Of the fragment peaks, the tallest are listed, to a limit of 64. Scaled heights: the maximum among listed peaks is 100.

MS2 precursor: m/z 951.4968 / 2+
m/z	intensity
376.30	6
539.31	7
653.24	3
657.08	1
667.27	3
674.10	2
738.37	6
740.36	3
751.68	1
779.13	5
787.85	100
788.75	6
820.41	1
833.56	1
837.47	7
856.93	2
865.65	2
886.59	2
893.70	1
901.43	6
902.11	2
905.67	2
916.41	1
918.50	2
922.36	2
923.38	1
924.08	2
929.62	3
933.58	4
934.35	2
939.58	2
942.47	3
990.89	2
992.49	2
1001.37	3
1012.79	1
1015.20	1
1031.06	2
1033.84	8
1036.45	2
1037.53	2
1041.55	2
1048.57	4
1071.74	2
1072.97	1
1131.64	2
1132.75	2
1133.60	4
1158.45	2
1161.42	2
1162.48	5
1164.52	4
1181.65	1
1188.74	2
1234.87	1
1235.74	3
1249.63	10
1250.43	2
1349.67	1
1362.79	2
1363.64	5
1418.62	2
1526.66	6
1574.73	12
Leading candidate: DLVPDLSNFYAQYK[+229.1629] (confidence 0.99)
PTMs: a TMT 6/10/11-plex tag on K14; Formula: C86[13C]4H133N18[15N]O26; Cleavages seen: 9 of 13; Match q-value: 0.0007; Source protein: Succinate dehydrogenase [ubiquinone] iron-sulfur subunit, mitochondrial (SDHB, P21912); Location: 138-151; Neutral mass: 1900.979 Da; Residues whose order the peaks leave open: D1-V3, P4-L6
Identified fragments:
376.30: y1 +K[+229.1629]
539.31: y2 +Y
667.27: y3 +Q
738.37: y4 +A
901.43: y5 +Y
1048.57: y6 +F
1162.48: y7 +N
1249.63: y8 +S
1574.73: y11 +PDL
787.85: y11^2
653.24: b6
740.36: b7 +S
1001.37: b9 +NF
1164.52: b10 +Y
1363.64: b12 +AQ
1526.66: b13 +Y
942.47: parent-H2O^2
1250.43: y8 13C

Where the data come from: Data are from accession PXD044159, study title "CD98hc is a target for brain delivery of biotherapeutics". Derived from Homo sapiens. Digested with trypsin. Fragment spectra were generated by CID and measured on Orbitrap Fusion. Fragment masses are of low resolution, good to about 0.5 m/z.